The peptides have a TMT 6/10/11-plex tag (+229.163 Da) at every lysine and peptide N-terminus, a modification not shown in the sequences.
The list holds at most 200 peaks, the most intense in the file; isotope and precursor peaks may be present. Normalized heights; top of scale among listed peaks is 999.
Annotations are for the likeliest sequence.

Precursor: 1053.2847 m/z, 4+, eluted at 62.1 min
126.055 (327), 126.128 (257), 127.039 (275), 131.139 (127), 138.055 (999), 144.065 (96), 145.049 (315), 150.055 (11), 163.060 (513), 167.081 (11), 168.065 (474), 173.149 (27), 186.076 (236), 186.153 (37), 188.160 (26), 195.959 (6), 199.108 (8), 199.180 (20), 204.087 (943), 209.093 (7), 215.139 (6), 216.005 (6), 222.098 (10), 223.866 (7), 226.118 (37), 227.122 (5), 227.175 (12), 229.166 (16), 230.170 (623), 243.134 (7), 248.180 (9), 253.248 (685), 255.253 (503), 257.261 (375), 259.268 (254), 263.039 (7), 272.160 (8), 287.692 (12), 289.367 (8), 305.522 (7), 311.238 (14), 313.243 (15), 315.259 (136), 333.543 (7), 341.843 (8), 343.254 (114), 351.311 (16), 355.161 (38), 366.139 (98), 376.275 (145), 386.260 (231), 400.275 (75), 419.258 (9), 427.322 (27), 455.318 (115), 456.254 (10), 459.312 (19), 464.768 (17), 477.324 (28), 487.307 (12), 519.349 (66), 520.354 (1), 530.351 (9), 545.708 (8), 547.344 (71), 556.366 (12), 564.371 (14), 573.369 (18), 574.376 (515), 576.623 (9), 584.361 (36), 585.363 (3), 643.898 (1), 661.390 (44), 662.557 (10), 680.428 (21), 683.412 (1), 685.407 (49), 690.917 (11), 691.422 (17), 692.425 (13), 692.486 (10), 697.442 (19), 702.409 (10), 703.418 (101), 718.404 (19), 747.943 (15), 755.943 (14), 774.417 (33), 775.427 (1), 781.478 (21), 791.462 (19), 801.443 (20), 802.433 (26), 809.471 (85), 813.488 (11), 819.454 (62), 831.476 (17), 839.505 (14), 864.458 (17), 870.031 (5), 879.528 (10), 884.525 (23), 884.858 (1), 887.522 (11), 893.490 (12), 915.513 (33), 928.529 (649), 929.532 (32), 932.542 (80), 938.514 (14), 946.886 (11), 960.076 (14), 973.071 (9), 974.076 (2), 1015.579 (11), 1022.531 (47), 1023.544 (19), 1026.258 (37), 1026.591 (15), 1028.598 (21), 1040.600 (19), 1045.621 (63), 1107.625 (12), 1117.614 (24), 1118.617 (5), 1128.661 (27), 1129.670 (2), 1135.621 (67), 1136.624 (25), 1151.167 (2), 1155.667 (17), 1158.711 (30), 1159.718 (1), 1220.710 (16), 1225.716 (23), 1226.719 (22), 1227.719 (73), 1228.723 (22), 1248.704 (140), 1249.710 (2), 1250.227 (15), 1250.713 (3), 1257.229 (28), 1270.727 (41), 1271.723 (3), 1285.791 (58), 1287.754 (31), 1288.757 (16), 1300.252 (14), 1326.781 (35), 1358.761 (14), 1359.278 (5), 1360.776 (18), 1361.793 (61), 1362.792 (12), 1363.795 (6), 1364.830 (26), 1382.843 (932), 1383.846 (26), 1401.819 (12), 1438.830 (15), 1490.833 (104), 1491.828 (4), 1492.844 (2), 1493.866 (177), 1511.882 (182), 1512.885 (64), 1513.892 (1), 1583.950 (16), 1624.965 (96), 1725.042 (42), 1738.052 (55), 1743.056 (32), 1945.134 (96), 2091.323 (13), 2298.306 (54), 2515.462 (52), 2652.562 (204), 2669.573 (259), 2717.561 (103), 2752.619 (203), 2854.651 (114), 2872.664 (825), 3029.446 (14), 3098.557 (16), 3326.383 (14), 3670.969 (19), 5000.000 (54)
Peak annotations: 376.275 (y1), 477.324 (y2), 574.376 (y3), 703.418 (y4), 831.476 (y5), 928.529 (y6), 464.768 (y6^2+), 1285.791 (y7), 1382.843 (y8), 1511.882 (y9), 1624.965 (y10), 1738.052 (y11), 343.254 (b1), 400.275 (b2), 547.344 (b3), 661.390 (b4), 718.404 (b5), 819.454 (b6), 932.542 (b7), 1045.621 (b8), 1158.711 (b9), 1287.754 (b10), 459.312 (y2-H2O), 556.366 (y3-H2O), 685.407 (y4-H2O), 1364.830 (y8-H2O), 1493.866 (y9-H2O), 1155.667 (y17-NH3^2+), 801.443 (b6-H2O), 802.433 (b6-NH3), 915.513 (b7-NH3), 1028.598 (b8-NH3), 1270.727 (b10-NH3), 1725.042 (b12-NH3), 315.259 (a1), 519.349 (a3), 791.462 (a6), 138.055 (HexNAc fragment), 144.065 (HexNAc fragment), 168.065 (HexNAc-2H2O), 186.076 (HexNAc-H2O), 204.087 (HexNAc), 366.139 (HexHexNAc), 2669.573 (Y0), 2872.664 (Y1), 199.108 (internal PT), 199.180 (internal LL-CO), 215.139 (internal TL), 226.118 (internal PQ), 227.175 (internal LL), 243.134 (internal IE), 272.160 (internal GTL), 355.161 (internal PQE), 427.322 (internal PK-CO), 455.318 (internal PK), 584.361 (internal EPK), 680.428 (internal PKPQ), 697.442 (internal IEPK), 809.471 (internal PKPQE), 230.170 (whole tag), 126.128 (reporter), 131.139 (reporter), 227.122 (internal PQ iso1), 520.354 (a3 iso1), 585.363 (internal EPK iso1), 929.532 (y6 iso1), 1159.718 (b9 iso1), 1271.723 (b10-NH3 iso1), 1288.757 (b10 iso1), 1383.846 (y8 iso1), 1512.885 (y9 iso1), 1513.892 (y9 iso2)
Top candidate: IGFN[+1540.5285]GTLLIEPKPQEPTK
Certainty: 90%
Modifications: an N-glycan of composition HexNAc2Hex7 on N4 | Chemical formula: C173[13C]12H304N27[15N]3O78 | Calculated mass: 4209.1057 Da | Mass error: +0.9 ppm | Backbone bonds with an ion: 17 of 17 | Protein match: Xylose isomerase (KIW84_040385, A0A9D4XA28) | Order taken from the database: none

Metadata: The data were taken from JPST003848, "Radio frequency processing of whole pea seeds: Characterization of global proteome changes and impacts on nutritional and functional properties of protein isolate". Sample organism: Lathyrus oleraceus subsp. oleraceus. Sample details: material: seed protein isolate. The enzyme used for digestion was trypsin. Acquired on Q Exactive.